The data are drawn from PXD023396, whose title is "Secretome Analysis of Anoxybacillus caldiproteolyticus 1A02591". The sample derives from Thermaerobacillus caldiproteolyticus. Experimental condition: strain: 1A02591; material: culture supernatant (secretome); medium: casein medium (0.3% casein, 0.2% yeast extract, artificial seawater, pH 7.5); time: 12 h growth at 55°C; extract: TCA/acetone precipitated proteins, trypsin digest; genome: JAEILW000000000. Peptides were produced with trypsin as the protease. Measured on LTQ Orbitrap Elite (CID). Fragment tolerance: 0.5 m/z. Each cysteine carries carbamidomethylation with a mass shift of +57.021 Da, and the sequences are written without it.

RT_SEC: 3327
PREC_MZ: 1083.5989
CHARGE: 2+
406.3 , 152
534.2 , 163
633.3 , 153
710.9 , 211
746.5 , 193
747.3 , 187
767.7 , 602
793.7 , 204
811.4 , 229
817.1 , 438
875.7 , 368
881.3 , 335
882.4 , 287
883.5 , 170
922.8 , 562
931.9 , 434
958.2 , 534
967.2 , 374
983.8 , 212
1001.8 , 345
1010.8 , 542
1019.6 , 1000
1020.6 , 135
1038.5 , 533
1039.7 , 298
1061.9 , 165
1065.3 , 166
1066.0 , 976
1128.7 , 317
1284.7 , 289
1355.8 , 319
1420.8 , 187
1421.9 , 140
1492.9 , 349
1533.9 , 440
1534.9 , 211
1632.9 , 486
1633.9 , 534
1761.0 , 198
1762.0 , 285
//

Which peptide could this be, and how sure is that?
  VTSESGIHARPATLLVQTASK [0.99]

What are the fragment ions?
406.3: y4+, 534.2: y5+, 633.3: y6+, 746.5: y7+, 1128.7: y11+, 1284.7: y12+, 1355.8: y13+, 1492.9: y14+, 875.7: y17++, 983.8: y19++, 811.4: b8+, 882.4: b9+, 1038.5: b10+, 1420.8: b14+, 710.9: b14++, 1533.9: b15+, 767.7: b15++, 1632.9: b16+, 817.1: b16++, 1761.0: b17+, 881.3: b17++, 967.2: b19++, 1010.8: b20++, 883.5: b9+ M+1, 1039.7: b10+ M+1, 1421.9: b14+ M+1, 1534.9: b15+ M+1, 1633.9: b16+ M+1